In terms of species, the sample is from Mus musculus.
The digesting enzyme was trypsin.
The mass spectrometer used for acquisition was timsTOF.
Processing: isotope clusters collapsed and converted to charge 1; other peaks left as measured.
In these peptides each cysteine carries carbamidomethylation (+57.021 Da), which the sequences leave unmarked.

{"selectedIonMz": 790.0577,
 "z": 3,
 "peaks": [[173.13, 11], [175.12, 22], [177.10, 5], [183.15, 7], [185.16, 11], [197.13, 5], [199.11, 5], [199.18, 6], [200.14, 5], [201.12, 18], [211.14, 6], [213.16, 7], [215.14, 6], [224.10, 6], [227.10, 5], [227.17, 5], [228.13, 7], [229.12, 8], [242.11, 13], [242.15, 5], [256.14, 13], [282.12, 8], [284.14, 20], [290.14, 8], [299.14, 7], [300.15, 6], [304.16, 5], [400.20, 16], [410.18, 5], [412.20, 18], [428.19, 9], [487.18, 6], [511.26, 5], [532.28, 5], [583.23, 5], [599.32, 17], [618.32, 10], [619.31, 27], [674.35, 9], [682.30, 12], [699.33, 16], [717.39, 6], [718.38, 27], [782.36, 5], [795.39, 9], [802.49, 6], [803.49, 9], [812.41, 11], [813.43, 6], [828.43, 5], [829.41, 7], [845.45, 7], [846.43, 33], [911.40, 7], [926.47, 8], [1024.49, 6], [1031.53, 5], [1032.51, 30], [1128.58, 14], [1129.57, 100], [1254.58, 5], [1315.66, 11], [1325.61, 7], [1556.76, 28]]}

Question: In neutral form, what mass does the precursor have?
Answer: 2367.151 Da, calculated as (m/z − 1.00728) × 3.

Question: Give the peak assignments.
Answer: 1129.57 y9; 846.43 y7; 1032.51 y8; 1556.76 y13; 619.31 y5; 718.38 y6; 175.12 y1; 284.14 int. WP; 412.20 int. PWQ; 201.12 int. SL; 699.33 b7; 256.14 int. WP-CO; 242.11 int. PGS; 682.30 b7-NH3; 812.41 b8; 185.16 a2; 1315.66 y10; 173.13 int. SL-CO; 428.19 int. PGSW; 795.39 b8-NH3; 290.14 y2; 228.13 int. QV; 183.15 int. IP-CO; 213.16 b2; 829.41 y7-NH3; 224.10 int. PGS-H2O; 300.15 int. DAI; 211.14 int. IP; 200.14 int. QV-CO; 828.43 y7-H2O; 511.26 int. PWQV; 532.28 y4

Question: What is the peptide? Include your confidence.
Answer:
#1 IVNGEDAIPGSWPWQVSLQ[Deamidated]DR, 0.95

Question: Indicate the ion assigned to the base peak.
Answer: The peak at m/z 1129.57 is y9: the last 9 residues (PWQVSLQDR), charge 1+.

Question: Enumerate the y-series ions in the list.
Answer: y1, y2, y4, y5, y6, y7, y8, y9, y10 and y13.

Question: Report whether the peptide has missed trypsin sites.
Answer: None.